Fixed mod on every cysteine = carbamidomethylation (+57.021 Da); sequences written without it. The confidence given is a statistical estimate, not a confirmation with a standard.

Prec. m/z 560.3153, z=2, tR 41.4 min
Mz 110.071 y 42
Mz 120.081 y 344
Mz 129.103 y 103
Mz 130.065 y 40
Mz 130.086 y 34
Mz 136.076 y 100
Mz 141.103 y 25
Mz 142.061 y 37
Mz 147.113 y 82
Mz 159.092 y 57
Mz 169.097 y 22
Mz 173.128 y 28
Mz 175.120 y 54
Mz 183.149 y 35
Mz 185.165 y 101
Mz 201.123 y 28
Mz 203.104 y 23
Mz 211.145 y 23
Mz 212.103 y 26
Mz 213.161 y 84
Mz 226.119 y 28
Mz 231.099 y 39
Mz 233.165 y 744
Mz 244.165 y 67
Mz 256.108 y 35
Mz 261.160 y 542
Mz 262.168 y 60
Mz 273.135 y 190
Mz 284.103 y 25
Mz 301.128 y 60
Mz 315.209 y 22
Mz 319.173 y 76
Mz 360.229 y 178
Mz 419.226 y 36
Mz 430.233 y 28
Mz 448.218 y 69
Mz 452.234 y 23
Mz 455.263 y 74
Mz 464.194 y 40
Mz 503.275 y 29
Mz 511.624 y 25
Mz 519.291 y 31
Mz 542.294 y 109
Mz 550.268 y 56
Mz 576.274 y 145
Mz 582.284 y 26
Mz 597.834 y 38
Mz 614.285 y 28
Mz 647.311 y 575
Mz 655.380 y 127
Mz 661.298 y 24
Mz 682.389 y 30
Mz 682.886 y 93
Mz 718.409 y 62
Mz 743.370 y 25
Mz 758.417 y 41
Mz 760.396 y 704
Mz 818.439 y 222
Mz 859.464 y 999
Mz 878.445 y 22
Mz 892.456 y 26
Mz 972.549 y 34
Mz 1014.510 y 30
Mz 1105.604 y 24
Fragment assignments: 175.120 [y1], 319.173 [y3], 448.218 [y4], 576.274 [y5], 647.311 [y6], 760.396 [y7], 859.464 [y8], 430.233 [y8^2+], 972.549 [y9], 261.160 [b2], 360.229 [b3], 743.370 [y7-NH3], 655.380 [b6-NH3], 233.165 [a2], 185.165 [internal IV-CO], 213.161 [internal IV], 120.081 [imm(F)]
Likeliest peptide: FIVLAQEGSR - 0.99
Mass error: +6.8 ppm | Intensity explained: 68% | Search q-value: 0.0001 | Measured neutral mass: 1118.616 Da | Order taken from the database: G8-S9
Probable second peptide in the scan: NWYISPNPK, 2+, precursor 559.78. Ions: 147.113 [y1], 244.165 [y2], 301.128 [b2], 455.263 [y4], 464.194 [b3], 542.294 [y5], 818.439 [y7]

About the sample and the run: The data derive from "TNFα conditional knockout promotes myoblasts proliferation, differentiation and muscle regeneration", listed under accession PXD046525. Organism of origin: Mus musculus. Conditions of this sample: material: primary myoblasts; genotype: floxed control (Tnf flox); time: 2 days differentiation; extract: nuclear protein fraction. Protein digestion was performed with trypsin. Peptides were fragmented with HCD and the spectra were recorded on Orbitrap Exploris 480.